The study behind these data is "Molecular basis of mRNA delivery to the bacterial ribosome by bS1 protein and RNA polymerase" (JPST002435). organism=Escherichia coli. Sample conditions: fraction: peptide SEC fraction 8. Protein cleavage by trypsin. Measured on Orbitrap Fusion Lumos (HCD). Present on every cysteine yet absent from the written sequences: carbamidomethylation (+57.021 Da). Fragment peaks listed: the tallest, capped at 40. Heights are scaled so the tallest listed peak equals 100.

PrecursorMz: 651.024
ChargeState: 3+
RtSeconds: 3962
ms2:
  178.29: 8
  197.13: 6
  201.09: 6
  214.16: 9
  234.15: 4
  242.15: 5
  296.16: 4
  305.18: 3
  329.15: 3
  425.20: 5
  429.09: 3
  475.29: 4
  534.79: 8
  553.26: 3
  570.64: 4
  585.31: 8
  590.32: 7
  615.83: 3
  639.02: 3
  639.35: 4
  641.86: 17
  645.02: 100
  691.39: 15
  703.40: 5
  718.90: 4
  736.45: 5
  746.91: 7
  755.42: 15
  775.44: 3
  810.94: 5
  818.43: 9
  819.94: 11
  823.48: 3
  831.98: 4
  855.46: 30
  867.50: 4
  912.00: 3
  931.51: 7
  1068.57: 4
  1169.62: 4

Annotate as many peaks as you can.
internal AE 201.09, a2 214.16, y2 234.15, b2 242.15, b3-NH3 296.16, y3 305.18, internal AEQ 329.15, b4-NH3 425.20, y5 475.29, y10²⁺ 534.79, b5-NH3 553.26, y16³⁺ 570.64, y11²⁺ 585.31, y6 590.32, b11-H2O²⁺ 615.83, y12²⁺ 641.86, precursor-H2O³⁺ 645.02, y13²⁺ 691.39, y7 703.40, y14-NH3²⁺ 746.91, y14²⁺ 755.42, y15-H2O²⁺ 810.94, y8 818.43, y15²⁺ 819.94, y16²⁺ 855.46, y17²⁺ 912.00, y9 931.51, y10 1068.57, y11 1169.62

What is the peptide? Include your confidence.
QLAEQVLTHLDLN(+0.98)GIASK
Est. probability: 0.99